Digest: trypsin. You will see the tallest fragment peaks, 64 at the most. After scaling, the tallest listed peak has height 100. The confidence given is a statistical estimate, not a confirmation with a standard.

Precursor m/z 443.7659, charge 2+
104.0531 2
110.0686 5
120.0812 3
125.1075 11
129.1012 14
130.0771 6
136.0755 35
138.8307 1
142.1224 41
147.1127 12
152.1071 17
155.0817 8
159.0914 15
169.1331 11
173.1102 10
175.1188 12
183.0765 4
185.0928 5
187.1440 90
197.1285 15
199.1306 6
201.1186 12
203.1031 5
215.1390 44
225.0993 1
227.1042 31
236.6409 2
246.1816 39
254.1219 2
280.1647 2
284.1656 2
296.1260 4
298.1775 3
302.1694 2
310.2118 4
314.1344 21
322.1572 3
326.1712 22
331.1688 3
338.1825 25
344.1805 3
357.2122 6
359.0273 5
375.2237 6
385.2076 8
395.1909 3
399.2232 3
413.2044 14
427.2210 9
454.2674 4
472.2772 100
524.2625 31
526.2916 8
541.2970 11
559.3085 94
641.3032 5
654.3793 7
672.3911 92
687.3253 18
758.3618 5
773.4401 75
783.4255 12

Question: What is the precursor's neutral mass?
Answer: 885.517 Da = 2 × (m/z − 1.00728).

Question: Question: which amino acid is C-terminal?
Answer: Lysine [K].

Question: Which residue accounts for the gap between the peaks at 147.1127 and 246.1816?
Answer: The distance between the peaks is 99.0689, which fits the residue mass of valine (V), 99.0684.

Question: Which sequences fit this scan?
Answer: LTISPEVK (confidence 99%)

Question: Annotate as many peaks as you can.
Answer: y1-H2O (129.1012) | y1 (147.1127) | SP internal (185.0928) | a2 (187.1440) | b2-H2O (197.1285) | b2 (215.1390) | PE internal (227.1042) | y4^2+ (236.6409) | y2 (246.1816) | ISP-H2O internal (280.1647) | SPE-H2O internal (296.1260) | ISP internal (298.1775) | TIS internal (302.1694) | b3-H2O (310.2118) | SPE internal (314.1344) | PEV internal (326.1712) | y3-H2O (357.2122) | y3 (375.2237) | TISP internal (399.2232) | SPEV internal (413.2044) | ISPE internal (427.2210) | y4-H2O (454.2674) | y4 (472.2772) | y5-H2O (541.2970) | y5 (559.3085) | y6-H2O (654.3793) | y6 (672.3911) | y7 (773.4401)

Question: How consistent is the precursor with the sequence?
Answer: The m/z should be 443.7658 in theory, so the error is +0.1 ppm.

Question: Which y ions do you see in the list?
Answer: y1, y2, y3, y4, y5, y6 and y7.